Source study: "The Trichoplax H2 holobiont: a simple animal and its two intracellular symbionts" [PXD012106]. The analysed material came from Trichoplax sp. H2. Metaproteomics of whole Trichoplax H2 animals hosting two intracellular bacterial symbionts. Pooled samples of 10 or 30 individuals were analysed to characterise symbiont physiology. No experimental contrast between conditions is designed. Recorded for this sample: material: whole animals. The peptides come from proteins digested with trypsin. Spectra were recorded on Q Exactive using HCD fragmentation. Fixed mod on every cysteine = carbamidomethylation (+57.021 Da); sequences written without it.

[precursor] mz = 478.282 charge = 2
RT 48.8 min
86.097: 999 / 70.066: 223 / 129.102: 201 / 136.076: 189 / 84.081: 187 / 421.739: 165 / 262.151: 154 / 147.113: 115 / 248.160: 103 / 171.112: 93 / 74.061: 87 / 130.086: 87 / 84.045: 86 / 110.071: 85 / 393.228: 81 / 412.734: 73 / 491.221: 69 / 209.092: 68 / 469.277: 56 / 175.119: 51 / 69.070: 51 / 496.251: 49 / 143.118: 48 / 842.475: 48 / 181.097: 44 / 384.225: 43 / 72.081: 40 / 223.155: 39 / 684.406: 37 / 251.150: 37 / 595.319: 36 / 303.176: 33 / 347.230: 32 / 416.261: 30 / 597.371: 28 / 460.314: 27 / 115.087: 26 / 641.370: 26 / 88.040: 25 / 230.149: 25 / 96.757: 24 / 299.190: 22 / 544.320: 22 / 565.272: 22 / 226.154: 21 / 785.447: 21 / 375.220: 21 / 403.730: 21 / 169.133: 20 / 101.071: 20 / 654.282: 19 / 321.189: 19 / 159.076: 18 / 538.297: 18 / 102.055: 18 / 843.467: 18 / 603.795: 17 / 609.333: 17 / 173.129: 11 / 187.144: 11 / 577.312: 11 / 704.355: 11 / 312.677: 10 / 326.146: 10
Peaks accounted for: 147.113 -> y1, 248.160 -> y2, 347.230 -> y3, 460.314 -> y4, 597.371 -> y5, 299.190 -> y5^2, 684.406 -> y6, 785.447 -> y7, 393.228 -> y7^2, 842.475 -> y8, 421.739 -> y8^2, 171.112 -> b2, 496.251 -> b5, 609.333 -> b6, 129.102 -> y1-H2O, 130.086 -> y1-NH3, 230.149 -> y2-H2O, 384.225 -> y7-H2O^2, 412.734 -> y8-H2O^2, 143.118 -> a2, 469.277 -> precursor-H2O^2, 159.076 -> internal-GT, 223.155 -> internal-HL-CO, 251.150 -> internal-HL, 326.146 -> internal-TSH, 72.081 -> imm(V), 74.061 -> imm(T), 84.081 -> imm(K-NH3), 86.097 -> imm(L/I), 110.071 -> imm(H)
Assignment: IGTSHLVTK, confident
PTMs: none | Share of listed intensity explained: 67% | Protein match: Ribosomal protein L11 (TRIADDRAFT_33922, B3SDH7) | Measured neutral mass: 954.549 Da